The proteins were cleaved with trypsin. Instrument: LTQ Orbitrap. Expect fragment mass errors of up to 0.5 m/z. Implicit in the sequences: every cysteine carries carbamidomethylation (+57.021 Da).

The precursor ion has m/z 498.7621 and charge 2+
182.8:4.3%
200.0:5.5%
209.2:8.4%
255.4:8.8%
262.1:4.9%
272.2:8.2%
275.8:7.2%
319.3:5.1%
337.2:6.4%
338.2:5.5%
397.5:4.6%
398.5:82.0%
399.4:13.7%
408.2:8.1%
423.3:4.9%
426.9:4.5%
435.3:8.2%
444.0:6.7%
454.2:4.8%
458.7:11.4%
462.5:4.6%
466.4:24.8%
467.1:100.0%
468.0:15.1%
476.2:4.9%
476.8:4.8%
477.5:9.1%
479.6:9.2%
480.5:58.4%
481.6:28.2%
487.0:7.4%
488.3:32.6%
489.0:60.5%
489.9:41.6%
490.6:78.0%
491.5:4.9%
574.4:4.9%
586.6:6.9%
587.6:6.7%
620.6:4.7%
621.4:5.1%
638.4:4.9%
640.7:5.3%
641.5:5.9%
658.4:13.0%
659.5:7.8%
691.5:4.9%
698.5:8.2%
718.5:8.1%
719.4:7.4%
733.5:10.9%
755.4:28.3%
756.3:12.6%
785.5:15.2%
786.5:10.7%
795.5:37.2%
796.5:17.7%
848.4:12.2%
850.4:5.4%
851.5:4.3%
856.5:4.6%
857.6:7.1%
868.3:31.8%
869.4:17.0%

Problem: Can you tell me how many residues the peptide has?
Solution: 8 amino acid residues.

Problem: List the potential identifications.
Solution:
1. KLNAFM[Oxidation]EK 0.99

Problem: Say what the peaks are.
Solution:
y3	423.3
precursor-NH3^2+	490.6
b5	574.4
y6	755.4
y6 M+1	756.3
y7	868.3
y7 M+1	869.4

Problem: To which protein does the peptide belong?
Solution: 40S ribosomal protein S6 (LEL_02726, A0A168IGD8, Akanthomyces lecanii), residues 23 to 30.

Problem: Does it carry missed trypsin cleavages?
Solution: Missed cleavages: 1; C-terminal to K1.

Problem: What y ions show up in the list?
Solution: y3, y6 and y7.